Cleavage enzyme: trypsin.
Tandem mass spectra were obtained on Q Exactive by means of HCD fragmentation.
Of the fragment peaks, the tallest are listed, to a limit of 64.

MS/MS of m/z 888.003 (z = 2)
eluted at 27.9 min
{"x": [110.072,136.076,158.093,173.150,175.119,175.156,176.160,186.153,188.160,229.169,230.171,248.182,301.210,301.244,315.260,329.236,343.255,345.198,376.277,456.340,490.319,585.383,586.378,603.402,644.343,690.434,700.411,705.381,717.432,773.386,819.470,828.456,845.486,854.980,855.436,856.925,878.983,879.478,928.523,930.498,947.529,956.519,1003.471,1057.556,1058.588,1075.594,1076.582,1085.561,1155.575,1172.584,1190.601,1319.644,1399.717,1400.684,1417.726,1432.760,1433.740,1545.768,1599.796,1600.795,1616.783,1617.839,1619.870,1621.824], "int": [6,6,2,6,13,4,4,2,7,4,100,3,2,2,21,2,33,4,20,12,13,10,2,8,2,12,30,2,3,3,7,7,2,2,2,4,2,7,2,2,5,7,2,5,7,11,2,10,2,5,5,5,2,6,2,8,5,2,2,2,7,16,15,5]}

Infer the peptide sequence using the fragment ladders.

Since the precursor at m/z 888.003 has charge 2+, its neutral mass is 1773.991 Da.

y series, reading in from the C-terminus, initial value water plus a proton (19.018):
y1 376.277: +357.259 = K(+229.16)
y2 490.319: +114.042 = N
y3 603.402: +113.083 = L/I
y4 690.434: +87.032 = S
y5 819.470: +129.036 = E
y6 947.529: +128.059 = Q
y7 1075.594: +128.065 = Q
y8 1190.601: +115.007 = D
y9 1319.644: +129.043 = E
From the last y ion up to MH+: 455.35 = unidentified residues

In the b series, reading runs from the N-terminus and begins at a proton (1.007):
b1 343.255: +342.248 = L/I with the terminal +229.16
b2 456.340: +113.085 = L/I
b3 585.383: +129.043 = E
b4 700.411: +115.028 = D
b5 828.456: +128.045 = Q
b6 956.519: +128.063 = Q
b7 1085.561: +129.042 = E
b8 1172.584: +87.023 = S
b10 1399.717: +227.133 = a gap that could be A + R, or L/I + N, or Q + V
From the last b ion to the whole peptide (MH+, less water): 357.27 = K(+229.16)

matched_peptide = (tmt)-IIEDQQESLNK(tmt); calculated_mass = 1773.988 Da. Caveat: nothing in these steps tells L from I.

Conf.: 99%
What each peak is:
- 230.171: cleaved tag
- 315.260: a1+
- 343.255: b1+
- 376.277: y1+
- 456.340: b2+
- 490.319: y2+
- 585.383: b3+
- 586.378: y3-NH3+
- 603.402: y3+
- 690.434: y4+
- 700.411: b4+
- 819.470: y5+
- 828.456: b5+
- 878.983: precursor-H2O++
- 879.478: precursor-NH3++
- 928.523: a6+
- 930.498: y6-NH3+
- 947.529: y6+
- 956.519: b6+
- 1058.588: y7-NH3+
- 1075.594: y7+
- 1085.561: b7+
- 1155.575: b8-NH3+
- 1172.584: b8+
- 1190.601: y8+
- 1319.644: y9+
- 1399.717: b10+
- 1432.760: y10+